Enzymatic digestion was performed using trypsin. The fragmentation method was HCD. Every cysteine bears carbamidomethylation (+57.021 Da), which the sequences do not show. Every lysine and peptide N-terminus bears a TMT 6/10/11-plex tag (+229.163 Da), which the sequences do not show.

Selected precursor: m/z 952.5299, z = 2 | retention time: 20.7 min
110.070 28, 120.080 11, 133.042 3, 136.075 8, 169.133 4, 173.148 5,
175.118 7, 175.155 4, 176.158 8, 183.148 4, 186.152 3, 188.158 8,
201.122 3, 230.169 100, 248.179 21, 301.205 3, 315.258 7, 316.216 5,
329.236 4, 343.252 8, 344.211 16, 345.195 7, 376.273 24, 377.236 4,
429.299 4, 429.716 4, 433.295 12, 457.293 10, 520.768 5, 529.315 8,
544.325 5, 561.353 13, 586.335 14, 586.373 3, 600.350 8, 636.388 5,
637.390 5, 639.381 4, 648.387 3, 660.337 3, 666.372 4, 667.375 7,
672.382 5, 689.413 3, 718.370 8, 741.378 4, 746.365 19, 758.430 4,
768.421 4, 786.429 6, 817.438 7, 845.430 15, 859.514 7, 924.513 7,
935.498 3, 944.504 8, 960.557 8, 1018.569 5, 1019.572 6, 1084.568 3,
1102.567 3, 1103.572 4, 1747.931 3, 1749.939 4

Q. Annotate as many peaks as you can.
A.
- 376.27: y_1
- 433.30: y_2
- 561.35: y_3
- 689.41: y_4
- 859.51: y_6
- 960.56: y_7
- 344.21: b_1
- 457.29: b_2
- 586.34: b_3
- 746.37: b_4
- 845.43: b_5
- 944.50: b_6
- 1102.57: b_8
- 544.33: y_3-NH3
- 672.38: y_4-NH3
- 1084.57: b_8-H2O
- 316.22: a_1
- 429.30: a_2
- 718.37: a_4
- 817.44: a_5
- 133.04: imm(C(cam))
- 230.17: tag ion
- 1103.57: b_8 isotope

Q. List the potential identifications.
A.
  NLECVVTGLQQGK, probability 0.99